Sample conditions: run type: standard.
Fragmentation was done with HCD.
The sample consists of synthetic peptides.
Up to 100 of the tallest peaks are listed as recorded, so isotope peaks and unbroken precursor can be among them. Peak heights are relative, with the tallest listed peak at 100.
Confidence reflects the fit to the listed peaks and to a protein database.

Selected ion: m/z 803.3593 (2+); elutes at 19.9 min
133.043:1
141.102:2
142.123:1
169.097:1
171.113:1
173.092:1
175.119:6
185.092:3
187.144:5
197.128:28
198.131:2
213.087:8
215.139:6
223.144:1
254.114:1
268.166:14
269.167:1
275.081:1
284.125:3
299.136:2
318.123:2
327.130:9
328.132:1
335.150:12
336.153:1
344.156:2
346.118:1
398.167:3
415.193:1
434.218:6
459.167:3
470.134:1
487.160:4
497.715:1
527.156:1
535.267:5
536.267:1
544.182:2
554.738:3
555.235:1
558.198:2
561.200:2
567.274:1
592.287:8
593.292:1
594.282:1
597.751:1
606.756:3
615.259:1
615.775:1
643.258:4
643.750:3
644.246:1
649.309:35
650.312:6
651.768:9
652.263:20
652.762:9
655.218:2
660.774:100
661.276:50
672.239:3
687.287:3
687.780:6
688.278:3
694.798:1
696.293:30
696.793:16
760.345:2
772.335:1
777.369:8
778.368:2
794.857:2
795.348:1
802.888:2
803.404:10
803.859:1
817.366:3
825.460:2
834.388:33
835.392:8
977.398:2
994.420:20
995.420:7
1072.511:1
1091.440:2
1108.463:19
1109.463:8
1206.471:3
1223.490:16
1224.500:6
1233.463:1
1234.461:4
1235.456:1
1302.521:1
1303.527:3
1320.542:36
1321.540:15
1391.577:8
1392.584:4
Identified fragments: y1+ (175.119) | y2+ (335.150) | y3+ (434.218) | y4+ (535.267) | y5+ (592.287) | y6+ (649.309) | y7+ (777.369) | y8+ (834.388) | y9+ (994.420) | y9++ (497.715) | y10+ (1108.463) | y10++ (554.738) | y11+ (1223.490) | y12+ (1320.542) | y12++ (660.774) | y13+ (1391.577) | y13++ (696.293) | b2+ (215.139) | b7+ (772.335) | y2-NH3+ (318.123) | y7-NH3+ (760.345) | y8-NH3+ (817.366) | y9-NH3+ (977.398) | y10-NH3+ (1091.440) | y11-NH3+ (1206.471) | y12-H2O+ (1302.521) | y12-H2O++ (651.768) | y12-NH3++ (652.263) | y13-H2O++ (687.287) | y13-NH3++ (687.780) | b2-H2O+ (197.128) | b3-H2O+ (268.166) | b6-H2O+ (594.282) | a2+ (187.144) | int. AP-CO (141.102) | int. AP (169.097) | int. TA (173.092) | int. PD-CO (185.092) | int. PD (213.087) | int. NC[+57.0215] (275.081) | int. APD (284.125) | int. PDN (327.130) | int. QGGT (344.156) | int. C[+57.0215]GQ (346.118) | int. APDN (398.167) | int. PDNC[+57.0215] (487.160) | int. PDNC[+57.0215]G (544.182) | int. PDNC[+57.0215]GQ (672.239) | imm. C(cam) (133.043) | b2-H2O+ M+1 (198.131) | b3-H2O+ M+1 (269.167) | int. PDN M+1 (328.132) | y2+ M+1 (336.153) | y4+ M+1 (536.267) | y10++ M+1 (555.235) | y5+ M+1 (593.292) | y6+ M+1 (650.312) | y12-NH3++ M+1 (652.762) | y12++ M+1 (661.276) | y13-NH3++ M+1 (688.278) | y13++ M+1 (696.793) | y7+ M+1 (778.368) | y8+ M+1 (835.392) | y9+ M+1 (995.420) | y10+ M+1 (1109.463) | y11+ M+1 (1224.500) | y12+ M+1 (1321.540) | y13+ M+1 (1392.584)
Match: LTAPDNC[+57.0215]GQGGTVC[+57.0215]R
Est. probability: 99%
Mods: carbamidomethylation on C7 and carbamidomethylation on C14 | Calculated monoisotopic mass: 1604.7035 Da | Error: +0.3 ppm | Matched intensity: 91% | Precursor neutral mass: 1604.704 Da | Residues whose order the peaks leave open: L1-T2